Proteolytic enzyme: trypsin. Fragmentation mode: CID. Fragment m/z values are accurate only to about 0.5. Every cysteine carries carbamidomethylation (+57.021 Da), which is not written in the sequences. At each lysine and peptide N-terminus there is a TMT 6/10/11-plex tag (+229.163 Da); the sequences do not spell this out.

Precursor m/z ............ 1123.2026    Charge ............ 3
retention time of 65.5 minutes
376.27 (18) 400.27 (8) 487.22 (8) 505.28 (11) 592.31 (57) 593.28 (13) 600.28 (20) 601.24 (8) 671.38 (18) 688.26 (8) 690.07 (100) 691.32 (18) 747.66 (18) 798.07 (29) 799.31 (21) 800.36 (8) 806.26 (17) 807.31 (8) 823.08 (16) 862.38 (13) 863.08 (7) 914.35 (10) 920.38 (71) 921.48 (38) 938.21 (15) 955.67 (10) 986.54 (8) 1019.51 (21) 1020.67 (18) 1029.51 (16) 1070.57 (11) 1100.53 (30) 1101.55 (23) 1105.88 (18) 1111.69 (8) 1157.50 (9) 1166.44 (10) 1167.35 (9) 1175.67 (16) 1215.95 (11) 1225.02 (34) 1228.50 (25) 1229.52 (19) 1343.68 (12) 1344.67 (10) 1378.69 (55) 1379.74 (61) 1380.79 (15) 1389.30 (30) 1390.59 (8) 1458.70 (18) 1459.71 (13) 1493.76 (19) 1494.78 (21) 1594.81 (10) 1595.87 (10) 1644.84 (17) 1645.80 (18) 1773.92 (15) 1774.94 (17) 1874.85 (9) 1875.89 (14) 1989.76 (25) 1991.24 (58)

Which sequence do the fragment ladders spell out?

The precursor ion (m/z 1123.2026, charge 3+) has a neutral mass of 3366.586 Da.

Reading from the C-terminal end, the y series starts at water plus a proton (19.018):
y1 376.27: +357.25 = K(+229.16)
y2 505.28: +129.01 = E
y3 592.31: +87.03 = S
y5 806.26: +213.95 = a gap that fits D + V, or L/I + T (order open)
y6 920.38: +114.12 = N
y7 1019.51: +99.13 = V
y8 1166.44: +146.93 = F
y10 1378.69: +212.25 = a gap that fits D + P, or L/I + V (order open)
y11 1493.76: +115.07 = D
y12 1594.81: +101.05 = T
Interval from the last y ion to the full peptide (MH+): 1772.78 = residues left unassigned

Start at 1.007 (a proton) and follow the b series from the N-terminus:
b2 400.27: +399.26 = a gap that fits A + V, or G + L/I, after taking off the terminal +229.16 (order open)
b3 487.22: +86.95 = S
b4 600.28: +113.06 = L/I
b5 671.38: +71.10 = A
b7 914.35: +242.97 = a gap that fits D + Q, or E + N, or G + W, or R + S (order open)
b8 1029.51: +115.16 = D
b9 1100.53: +71.02 = A
b10 1157.50: +56.97 = G
b11 1228.50: +71.00 = A
b12 1343.68: +115.18 = D
b13 1458.70: +115.02 = D
b14 1644.84: +186.14 = W
b15 1773.92: +129.08 = E
b16 1874.85: +100.93 = T
b17 1989.76: +114.91 = D

Putting the steps together: <399.26>SLA<242.97>DAGADDWETD<212.25>FVN<213.95>SEK. This is not a full sequence. Mass does not tell L from I, so L stands for either.

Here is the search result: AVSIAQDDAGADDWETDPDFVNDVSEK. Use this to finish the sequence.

[+229.1629]-AV accounts for the 399.26 gap (calc. 399.268).
QD accounts for the 242.97 gap (calc. 243.086).
PD accounts for the 212.25 gap (calc. 212.080).
DV accounts for the 213.95 gap (calc. 214.095).
The whole peptide comes to 3366.578 Da, against 3366.586 measured.

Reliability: confident, 99%
What each peak is:
- 376.27: y1
- 505.28: y2
- 592.31: y3
- 806.26: y5
- 920.38: y6
- 1019.51: y7
- 1166.44: y8
- 1378.69: y10
- 690.07: y10(2+)
- 1493.76: y11
- 747.66: y11(2+)
- 1594.81: y12
- 798.07: y12(2+)
- 862.38: y13(2+)
- 955.67: y14(2+)
- 1070.57: y16(2+)
- 1105.88: y17(2+)
- 400.27: b2
- 487.22: b3
- 600.28: b4
- 671.38: b5
- 914.35: b7
- 1029.51: b8
- 1100.53: b9
- 1157.50: b10
- 1228.50: b11
- 1343.68: b12
- 1458.70: b13
- 1644.84: b14
- 823.08: b14(2+)
- 1773.92: b15
- 1874.85: b16
- 938.21: b16(2+)
- 1989.76: b17
- 1225.02: b21(2+)
- 986.54: b17-H2O(2+)
- 1379.74: b24-H2O(2+)
- 593.28: y3 13C
- 601.24: b4 13C
- 807.31: y5 13C
- 921.48: y6 13C
- 1167.35: y8 13C
- 1229.52: b11 13C
- 1344.67: b12 13C
- 1459.71: b13 13C
- 1494.78: y11 13C
- 1595.87: y12 13C
- 1645.80: b14 13C
- 1774.94: b15 13C